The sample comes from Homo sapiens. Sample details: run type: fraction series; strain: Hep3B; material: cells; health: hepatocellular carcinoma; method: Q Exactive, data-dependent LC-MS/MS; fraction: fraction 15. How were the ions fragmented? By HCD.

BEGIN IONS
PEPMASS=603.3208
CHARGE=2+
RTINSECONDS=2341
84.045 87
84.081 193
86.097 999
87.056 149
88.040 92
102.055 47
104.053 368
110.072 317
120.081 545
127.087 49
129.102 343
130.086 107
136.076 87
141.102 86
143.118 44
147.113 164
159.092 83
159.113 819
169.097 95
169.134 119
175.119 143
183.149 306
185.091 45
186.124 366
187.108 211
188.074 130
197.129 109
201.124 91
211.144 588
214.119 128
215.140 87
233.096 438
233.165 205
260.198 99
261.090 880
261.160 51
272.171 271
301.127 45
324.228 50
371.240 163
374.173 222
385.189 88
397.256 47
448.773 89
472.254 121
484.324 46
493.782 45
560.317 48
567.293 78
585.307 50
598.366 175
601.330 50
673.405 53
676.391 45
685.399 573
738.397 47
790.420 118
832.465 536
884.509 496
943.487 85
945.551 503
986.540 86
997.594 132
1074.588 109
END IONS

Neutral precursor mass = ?
From (m/z − 1.00728) × 2 we get 1204.627 Da.

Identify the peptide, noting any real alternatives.
#1 MELFSNIVPR [99%]

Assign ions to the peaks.
y1	175.119
y2	272.171
y3	371.240
y4	484.324
y5	598.366
y6	685.399
y7	832.465
y8	945.551
y9	1074.588
b2	261.090
b3	374.173
a2	233.096
internal VP-28	169.134
internal VP	197.129
internal LF-28	233.165
internal LF	261.160
imm(E-18)	84.045
imm(L/I)	86.097
imm(N)	87.056
imm(E)	102.055
imm(M)	104.053
imm(F)	120.081

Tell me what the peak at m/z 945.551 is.
That's y8 at m/z 945.551, in other words the last 8 residues (LFSNIVPR), charge 1+.

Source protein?
E3 SUMO-protein ligase RanBP2 (RANBP2, P49792), residues 3082 to 3091.

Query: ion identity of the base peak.
For m/z 86.097, the assignment is imm(L/I): the immonium ion of leucine or isoleucine.